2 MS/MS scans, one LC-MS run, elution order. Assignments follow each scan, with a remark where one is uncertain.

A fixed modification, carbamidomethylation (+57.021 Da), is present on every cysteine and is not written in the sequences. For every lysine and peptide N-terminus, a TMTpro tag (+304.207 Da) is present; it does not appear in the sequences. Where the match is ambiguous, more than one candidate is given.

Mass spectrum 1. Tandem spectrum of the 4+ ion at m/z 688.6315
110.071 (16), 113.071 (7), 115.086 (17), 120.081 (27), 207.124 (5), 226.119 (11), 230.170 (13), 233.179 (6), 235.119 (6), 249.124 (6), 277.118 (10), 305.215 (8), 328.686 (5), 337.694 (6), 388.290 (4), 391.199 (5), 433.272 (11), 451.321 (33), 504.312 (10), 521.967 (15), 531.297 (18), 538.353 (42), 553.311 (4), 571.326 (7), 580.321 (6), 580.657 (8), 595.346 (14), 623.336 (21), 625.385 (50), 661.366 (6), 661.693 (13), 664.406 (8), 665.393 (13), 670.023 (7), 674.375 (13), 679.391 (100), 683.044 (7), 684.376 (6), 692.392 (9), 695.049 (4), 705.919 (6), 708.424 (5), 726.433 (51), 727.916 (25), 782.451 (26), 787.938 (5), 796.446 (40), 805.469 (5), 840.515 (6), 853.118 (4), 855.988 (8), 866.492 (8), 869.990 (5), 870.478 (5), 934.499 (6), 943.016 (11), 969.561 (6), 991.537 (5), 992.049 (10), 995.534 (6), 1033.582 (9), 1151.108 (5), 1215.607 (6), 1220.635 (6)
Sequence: QASTLIDRPAPHFERTSSK isolated at M+2 - 0.90
Source protein: Band 4.1-like protein 2 (EPB41L2, O43491)
Assignments: 451.321 y1; 538.353 y2; 625.385 y3; 726.433 y4; 433.272 b1; 504.312 b2; 692.392 b4; 805.469 b5; 1033.582 b7; 595.346 b8^2; 679.391 b10^2; 727.916 b11^2; 796.446 b12^2; 531.297 b12^3; 869.990 b13^2; 580.321 b13^3; 934.499 b14^2; 623.336 b14^3; 708.424 y4-H2O; 674.375 b4-H2O; 787.938 b12-NH3^2; 207.124 int. PH-CO; 235.119 int. PH; 249.124 int. FE-CO; 277.118 int. FE; 110.071 immonium H; 120.081 immonium F; 305.215 whole tag; 580.657 b13^3 isotope

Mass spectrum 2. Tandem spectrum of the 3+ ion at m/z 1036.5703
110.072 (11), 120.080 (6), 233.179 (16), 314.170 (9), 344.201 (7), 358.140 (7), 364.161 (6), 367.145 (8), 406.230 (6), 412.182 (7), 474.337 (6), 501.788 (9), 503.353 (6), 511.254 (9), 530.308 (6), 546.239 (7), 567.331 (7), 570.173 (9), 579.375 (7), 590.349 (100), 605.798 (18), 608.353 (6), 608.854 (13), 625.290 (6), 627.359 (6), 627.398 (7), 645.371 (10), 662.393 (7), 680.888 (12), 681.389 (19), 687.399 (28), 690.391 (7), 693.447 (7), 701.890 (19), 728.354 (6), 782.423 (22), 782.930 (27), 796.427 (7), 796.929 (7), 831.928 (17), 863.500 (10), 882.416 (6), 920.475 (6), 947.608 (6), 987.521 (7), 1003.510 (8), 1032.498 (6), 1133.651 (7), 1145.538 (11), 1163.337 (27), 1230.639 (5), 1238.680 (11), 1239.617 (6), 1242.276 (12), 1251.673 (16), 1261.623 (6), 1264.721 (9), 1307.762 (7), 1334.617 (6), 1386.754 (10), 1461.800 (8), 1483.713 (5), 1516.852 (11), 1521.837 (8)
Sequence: GIDPPHVLTPEMIPPSDRASLQ(+0.98)K - 0.20; alternatively GIDPPHVLTPEMIPPSDRASLQK isolated at M+1 - 0.15
Assignments, taking the likeliest candidate: 693.447 y3; 1516.852 y11; 590.349 b3; 687.399 b4; 1133.651 b8; 567.331 b8^2; 796.427 b12^2; 1386.754 y10-NH3; 501.788 b7-H2O^2; 608.854 b9-H2O^2; 358.140 int. PEM; 645.371 int. PPHVLT; 110.072 immonium H; 796.929 b12^2 isotope

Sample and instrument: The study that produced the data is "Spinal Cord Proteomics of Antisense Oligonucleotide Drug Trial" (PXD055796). The sample was obtained from Homo sapiens. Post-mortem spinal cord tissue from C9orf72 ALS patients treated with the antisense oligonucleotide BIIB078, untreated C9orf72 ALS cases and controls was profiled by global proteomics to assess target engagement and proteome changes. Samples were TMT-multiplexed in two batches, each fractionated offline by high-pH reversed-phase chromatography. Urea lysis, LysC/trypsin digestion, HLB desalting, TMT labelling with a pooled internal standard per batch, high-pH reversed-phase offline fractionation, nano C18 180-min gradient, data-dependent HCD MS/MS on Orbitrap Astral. Conditions of this sample: run type: fraction series; material: spinal cord tissue; extract: high-pH reversed-phase peptide fraction; fraction: 86. Peptides were generated by digestion with trypsin. MS instrument: Orbitrap Astral | fragmentation: HCD.